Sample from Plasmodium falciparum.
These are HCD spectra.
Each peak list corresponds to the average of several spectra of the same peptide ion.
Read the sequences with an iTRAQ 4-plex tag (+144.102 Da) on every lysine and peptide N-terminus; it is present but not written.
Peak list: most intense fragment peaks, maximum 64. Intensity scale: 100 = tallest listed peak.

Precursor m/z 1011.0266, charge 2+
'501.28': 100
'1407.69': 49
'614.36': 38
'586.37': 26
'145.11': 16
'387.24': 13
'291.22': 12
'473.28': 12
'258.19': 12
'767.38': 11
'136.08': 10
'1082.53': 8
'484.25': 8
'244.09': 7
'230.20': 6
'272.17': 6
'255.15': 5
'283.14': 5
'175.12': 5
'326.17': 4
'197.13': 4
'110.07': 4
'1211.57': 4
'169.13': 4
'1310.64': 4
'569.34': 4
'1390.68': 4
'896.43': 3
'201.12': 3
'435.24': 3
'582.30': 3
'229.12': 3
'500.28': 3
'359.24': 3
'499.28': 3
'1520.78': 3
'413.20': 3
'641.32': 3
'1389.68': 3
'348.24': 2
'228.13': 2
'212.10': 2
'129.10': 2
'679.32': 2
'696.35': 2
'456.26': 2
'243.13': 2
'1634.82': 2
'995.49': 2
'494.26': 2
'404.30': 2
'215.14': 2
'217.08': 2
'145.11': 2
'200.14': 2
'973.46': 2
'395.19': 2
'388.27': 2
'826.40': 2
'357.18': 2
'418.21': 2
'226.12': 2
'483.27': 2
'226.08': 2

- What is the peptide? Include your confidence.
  {"LENIPVESVEANFYPR": "confident, 99%"}

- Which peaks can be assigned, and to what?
  136.08 Y immonium
145.11 cleaved tag
169.13 internal-PV-CO
175.12 y1
197.13 internal-PV
200.14 internal-NI-CO
201.12 internal-VE-CO
217.08 internal-ES
226.08 internal-EN-H2O
228.13 internal-NI
229.12 internal-VE
230.20 a1
244.09 internal-EN
255.15 y2-NH3
258.19 b1
272.17 y2
326.17 internal-PVE
357.18 internal-ENI
359.24 a2
387.24 b2
413.20 internal-PVES
418.21 y3-NH3
435.24 y3
473.28 a3
483.27 b3-H2O
484.25 b3-NH3
501.28 b3
582.30 y4
586.37 a4
614.36 b4
641.32 internal-PVESVE
679.32 y5-NH3
696.35 y5
767.38 y6
896.43 y7
995.49 y8
1082.53 y9
1211.57 y10
1310.64 y11
1389.68 y12-H2O
1390.68 y12-NH3
1407.69 y12
1520.78 y13
1634.82 y14